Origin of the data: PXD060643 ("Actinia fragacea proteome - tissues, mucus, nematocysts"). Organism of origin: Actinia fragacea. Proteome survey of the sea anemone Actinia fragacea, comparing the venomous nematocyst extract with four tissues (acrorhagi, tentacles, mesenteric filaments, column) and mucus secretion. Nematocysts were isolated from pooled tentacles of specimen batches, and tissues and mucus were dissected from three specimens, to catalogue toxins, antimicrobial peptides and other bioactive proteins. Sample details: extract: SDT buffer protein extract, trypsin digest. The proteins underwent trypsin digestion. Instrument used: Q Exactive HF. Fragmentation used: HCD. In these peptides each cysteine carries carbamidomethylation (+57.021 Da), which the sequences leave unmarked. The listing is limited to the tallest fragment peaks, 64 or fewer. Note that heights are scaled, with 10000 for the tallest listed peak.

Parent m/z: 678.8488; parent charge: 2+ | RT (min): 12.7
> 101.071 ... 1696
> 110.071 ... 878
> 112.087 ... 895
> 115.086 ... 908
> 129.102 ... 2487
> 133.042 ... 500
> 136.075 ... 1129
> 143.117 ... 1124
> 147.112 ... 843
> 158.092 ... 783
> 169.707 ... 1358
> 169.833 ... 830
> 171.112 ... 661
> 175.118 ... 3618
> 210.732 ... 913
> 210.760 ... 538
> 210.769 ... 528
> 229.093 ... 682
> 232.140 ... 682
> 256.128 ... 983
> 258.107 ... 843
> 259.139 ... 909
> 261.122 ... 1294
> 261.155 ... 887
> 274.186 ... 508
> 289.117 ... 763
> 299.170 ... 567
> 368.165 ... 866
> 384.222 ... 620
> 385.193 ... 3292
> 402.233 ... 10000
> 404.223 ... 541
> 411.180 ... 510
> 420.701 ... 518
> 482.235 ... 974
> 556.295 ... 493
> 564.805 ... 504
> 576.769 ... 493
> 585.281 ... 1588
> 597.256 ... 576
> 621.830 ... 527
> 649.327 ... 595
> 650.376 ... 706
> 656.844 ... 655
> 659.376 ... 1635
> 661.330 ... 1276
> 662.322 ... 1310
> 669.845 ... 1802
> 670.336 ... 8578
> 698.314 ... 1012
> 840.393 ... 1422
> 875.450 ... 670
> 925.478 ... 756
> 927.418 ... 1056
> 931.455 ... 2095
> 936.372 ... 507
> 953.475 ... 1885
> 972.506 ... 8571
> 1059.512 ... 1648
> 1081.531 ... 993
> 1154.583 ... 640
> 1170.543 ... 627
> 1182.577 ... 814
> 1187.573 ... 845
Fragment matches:
* 175.118 = y1 +R
* 404.223 = y3 +QT
* 659.376 = y6 +AAL
* 875.450 = y8 +SE
* 972.506 = y9 +P
* 564.805 = y10++ +R
* 621.830 = y11++ +N
* 229.093 = b2 +NN
* 385.193 = b3 +R
* 698.314 = b6 +PSE
* 840.393 = b8 +AA
* 420.701 = b8++
* 953.475 = b9 +L
* 1081.531 = b10 +Q
* 1182.577 = b11 +T
* 158.092 = y1-NH3
* 259.139 = y2-NH3
* 556.295 = y10-NH3++
* 368.165 = b3-NH3
* 925.478 = a9
* 1154.583 = a11
* 669.845 = precursor-H2O++
* 670.336 = precursor-NH3++
* 384.222 = int. AALQ
* 101.071 = immonium Q
* 112.087 = immonium R-NH3
Putative peptide: NNRPSEAALQTR, very high, 99%
Modified residues: none
Chemical formula: C54H93N21O20
Cleavages seen: 9 of 11
Source protein: Clathrin heavy chain (LOC116303332, A0A6P8IR16)
Residues: 573-584
Order taken from the database: S5-E6